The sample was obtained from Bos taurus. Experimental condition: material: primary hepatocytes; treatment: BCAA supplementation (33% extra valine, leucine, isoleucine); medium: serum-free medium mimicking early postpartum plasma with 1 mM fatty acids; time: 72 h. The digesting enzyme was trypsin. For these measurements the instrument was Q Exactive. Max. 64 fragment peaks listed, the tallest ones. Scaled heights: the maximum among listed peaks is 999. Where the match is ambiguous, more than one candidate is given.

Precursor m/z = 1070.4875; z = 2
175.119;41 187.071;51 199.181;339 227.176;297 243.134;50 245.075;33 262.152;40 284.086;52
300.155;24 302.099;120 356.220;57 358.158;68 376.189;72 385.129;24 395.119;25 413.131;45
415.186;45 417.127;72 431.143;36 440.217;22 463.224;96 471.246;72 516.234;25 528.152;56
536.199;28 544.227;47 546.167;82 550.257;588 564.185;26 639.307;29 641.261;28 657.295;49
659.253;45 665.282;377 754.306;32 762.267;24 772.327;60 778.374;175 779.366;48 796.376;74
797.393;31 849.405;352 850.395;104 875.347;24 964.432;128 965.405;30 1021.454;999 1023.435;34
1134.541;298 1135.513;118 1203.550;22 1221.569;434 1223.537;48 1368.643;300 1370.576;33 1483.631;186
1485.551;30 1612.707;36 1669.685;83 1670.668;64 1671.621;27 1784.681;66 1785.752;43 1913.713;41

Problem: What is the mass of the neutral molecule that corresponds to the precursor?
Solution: Taking the proton mass 1.00728 off the m/z and then multiplying by 2 gives 2138.960 Da.

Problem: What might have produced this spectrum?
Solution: LLEDGEDFSLGDALDSSNSR (0.99)

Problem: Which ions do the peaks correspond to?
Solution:
1021.454: y10
550.257: y5
1221.569: y12
665.282: y6
849.405: y8
199.181: a2
1368.643: y13
1134.541: y11
227.176: b2
778.374: y7
964.432: y9
302.099: int(EDG)
463.224: y4
417.127: int(DGED)
471.246: b4
376.189: y3
358.158: int(LED)
772.327: b7
356.220: b3
284.086: int(EDG-H2O)
187.071: int(GE)
243.134: int(LE)
175.119: y1
262.152: y2
431.143: int(EDGE)
1612.707: y15
245.075: int(ED)
639.307: b6-H2O
300.155: int(DAL)
1203.550: y12-H2O

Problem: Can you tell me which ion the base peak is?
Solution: Peak m/z 1021.454 -> y10: the last 10 residues (GDALDSSNSR), charge 1+.

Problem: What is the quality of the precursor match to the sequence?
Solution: The computed m/z is 1070.4875; the error is therefore 0.0 ppm.